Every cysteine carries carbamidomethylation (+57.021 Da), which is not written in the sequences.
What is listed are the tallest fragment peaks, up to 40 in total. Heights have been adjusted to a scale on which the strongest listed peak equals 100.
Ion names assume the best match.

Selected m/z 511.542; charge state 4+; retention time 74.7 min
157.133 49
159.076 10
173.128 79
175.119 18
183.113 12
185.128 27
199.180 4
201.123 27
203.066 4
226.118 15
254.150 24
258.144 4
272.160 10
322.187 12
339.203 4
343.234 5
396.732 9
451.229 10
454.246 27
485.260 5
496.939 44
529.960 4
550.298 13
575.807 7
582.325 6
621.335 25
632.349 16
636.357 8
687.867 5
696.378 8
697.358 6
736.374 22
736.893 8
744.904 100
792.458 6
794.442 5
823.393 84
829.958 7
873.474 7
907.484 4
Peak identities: y1 (175.119); y5 (636.357); y6 (792.458); y6^2 (396.732); y7 (907.484); y7^2 (454.246); y9^2 (575.807); y10^2 (632.349); y11^2 (696.378); y12^2 (744.904); y12^3 (496.939); y13^2 (794.442); y13^3 (529.960); y14^2 (829.958); y15^2 (873.474); b2 (185.128); y11-NH3^2 (687.867); a2 (157.133); internal SA (159.076); internal LS-CO (173.128); internal LS-H2O (183.113); internal LS (201.123); internal PQ (226.118); internal LSA-H2O (254.150); internal SAV (258.144); internal LSA (272.160); internal PQL (339.203); internal PQLKD (582.325)
Candidates, best first:
#1 ALLSAVPQLKDDRPNHIR (secure, 99%)
Modified residues: none | Calculated mass: 2042.1385 Da | Share of listed intensity explained: 73% | Bonds covered: 12 of 17 | Protein: Oligopeptide/dipeptide ABC transporter, ATP-binding protein (SPO3778, Q5LLY7) | Species: Ruegeria pomeroyi | Order not fixed by the main ion series: A1-L2, K10-D11, P14-I17

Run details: The study covers Alteromonas macleodii and Ruegeria pomeroyi DSS-3. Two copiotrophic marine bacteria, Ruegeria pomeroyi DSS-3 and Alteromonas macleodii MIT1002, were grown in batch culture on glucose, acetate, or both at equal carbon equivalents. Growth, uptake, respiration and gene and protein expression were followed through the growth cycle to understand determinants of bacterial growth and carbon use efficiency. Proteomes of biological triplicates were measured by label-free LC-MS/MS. Sample details: strain: DSS-3; material: cells; medium: acetate. The digestion used trypsin. The instrument in this experiment was Orbitrap Fusion.